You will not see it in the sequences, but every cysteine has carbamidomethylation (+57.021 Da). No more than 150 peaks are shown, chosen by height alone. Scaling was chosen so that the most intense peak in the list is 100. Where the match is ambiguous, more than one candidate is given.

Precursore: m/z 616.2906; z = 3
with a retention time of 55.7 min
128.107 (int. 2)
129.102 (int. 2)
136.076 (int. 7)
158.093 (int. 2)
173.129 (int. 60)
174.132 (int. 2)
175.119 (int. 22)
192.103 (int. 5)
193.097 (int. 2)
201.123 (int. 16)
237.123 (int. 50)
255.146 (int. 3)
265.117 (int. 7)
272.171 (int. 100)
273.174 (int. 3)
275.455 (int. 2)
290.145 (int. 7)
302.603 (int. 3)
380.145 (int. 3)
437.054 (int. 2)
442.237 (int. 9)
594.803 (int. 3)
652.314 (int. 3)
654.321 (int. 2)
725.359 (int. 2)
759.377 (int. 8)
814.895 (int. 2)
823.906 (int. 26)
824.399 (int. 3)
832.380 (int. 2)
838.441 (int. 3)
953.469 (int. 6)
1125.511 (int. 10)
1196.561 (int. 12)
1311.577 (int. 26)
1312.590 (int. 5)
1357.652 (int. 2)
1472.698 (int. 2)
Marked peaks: y1 175.119, y2 272.171, b2 265.117, b3 380.145, y1-NH3 158.093, y2-NH3 255.146, y14-H2O 2+ 725.359, a2 237.123, internal DGRL 442.237, internal PDGRLD 654.321, immonium Y 136.076, y2 iso1 273.174
Proposed sequence: TYDAGDDLAPDGRLDPR
Confidence: probable
PTMs: none
Theoretical neutral mass: 1845.8493 Da
Matched intensity: 50%
Bond coverage: 4 of 16
Residues whose order the peaks leave open: T1-Y2, A4-D15

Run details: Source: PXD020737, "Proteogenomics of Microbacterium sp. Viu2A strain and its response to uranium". The origin of the sample is Microbacterium sp. Sample details: strain: Viu2A. Digestion enzyme: trypsin. Source instrument: Q Exactive HF.